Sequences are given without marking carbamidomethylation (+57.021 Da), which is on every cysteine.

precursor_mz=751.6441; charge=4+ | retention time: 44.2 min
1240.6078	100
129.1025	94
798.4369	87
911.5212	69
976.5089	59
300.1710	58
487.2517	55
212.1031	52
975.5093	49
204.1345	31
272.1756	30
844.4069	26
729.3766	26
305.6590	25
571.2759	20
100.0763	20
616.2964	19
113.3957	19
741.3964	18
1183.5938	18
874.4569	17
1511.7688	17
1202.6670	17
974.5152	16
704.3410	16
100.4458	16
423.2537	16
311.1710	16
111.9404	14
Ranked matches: {"VKGDVDLALPNVEGDLKGPEIDIEGPEGK": 0.90}
PTMs: none
Formula: C131H215N33O47
Matched intensity: 60%
Bonds covered: 10 of 28
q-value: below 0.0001
Protein: AHNAK nucleoprotein (Ahnak, E9Q616)
Protein positions: 4251-4279
Taxon: Mus musculus
Fragment annotation: y12 = 1240.6078, y1-H2O = 129.1025, b8 = 798.4369, b9 = 911.5212, y5 = 487.2517, int. PN = 212.1031, y2 = 204.1345, y8 = 844.4069, y7 = 729.3766, y6 = 616.2964, y14 2+ = 741.3964, y11 = 1183.5938, int. PNV = 311.1710

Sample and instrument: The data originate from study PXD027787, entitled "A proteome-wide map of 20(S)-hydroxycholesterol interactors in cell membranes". Species of origin: Mus musculus. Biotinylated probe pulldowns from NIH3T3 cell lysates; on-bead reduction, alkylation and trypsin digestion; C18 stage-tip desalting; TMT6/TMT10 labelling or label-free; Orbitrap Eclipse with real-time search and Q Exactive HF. The peptides result from digestion with trypsin. Fragmentation | HCD.